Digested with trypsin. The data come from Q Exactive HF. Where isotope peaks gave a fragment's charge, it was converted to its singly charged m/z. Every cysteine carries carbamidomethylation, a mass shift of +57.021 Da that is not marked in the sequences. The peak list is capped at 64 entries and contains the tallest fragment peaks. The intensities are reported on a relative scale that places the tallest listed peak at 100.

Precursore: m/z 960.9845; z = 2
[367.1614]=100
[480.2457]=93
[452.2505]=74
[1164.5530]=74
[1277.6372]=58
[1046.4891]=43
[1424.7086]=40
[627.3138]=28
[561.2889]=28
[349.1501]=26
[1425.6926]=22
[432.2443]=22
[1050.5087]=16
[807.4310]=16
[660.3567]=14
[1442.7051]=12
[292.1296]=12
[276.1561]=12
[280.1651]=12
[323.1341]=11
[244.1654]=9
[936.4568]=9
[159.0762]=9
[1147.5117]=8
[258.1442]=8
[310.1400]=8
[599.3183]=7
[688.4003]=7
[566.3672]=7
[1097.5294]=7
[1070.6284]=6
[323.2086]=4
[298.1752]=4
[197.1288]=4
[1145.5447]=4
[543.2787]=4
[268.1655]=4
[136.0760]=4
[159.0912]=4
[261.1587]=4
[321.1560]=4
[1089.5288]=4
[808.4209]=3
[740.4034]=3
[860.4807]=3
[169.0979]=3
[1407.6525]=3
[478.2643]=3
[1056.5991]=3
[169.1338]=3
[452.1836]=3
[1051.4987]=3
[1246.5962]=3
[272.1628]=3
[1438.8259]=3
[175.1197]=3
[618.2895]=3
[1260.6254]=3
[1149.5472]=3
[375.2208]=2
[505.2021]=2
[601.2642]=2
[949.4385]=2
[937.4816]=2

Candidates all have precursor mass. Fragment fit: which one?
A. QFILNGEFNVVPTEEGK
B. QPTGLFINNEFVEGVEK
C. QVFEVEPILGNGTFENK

Pick B, QPTGLFINNEFVEGVEK.

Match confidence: 99%
Peak labels: 159.0762 internal-TG; 258.1442 y2-18; 261.1587 internal-LF; 272.1628 internal-TGL; 276.1561 y2; 310.1400 b3-17; 367.1614 b4-17; 375.2208 y3; 432.2443 y4; 480.2457 b5-17; 505.2021 internal-NNEF; 543.2787 y5-18; 561.2889 y5; 627.3138 b6-17; 660.3567 y6; 740.4034 b7-17; 807.4310 y7; 936.4568 y8; 1050.5087 y9; 1097.5294 b10-17; 1147.5117 y10-17; 1164.5530 y10; 1260.6254 y11-17; 1277.6372 y11; 1424.7086 y12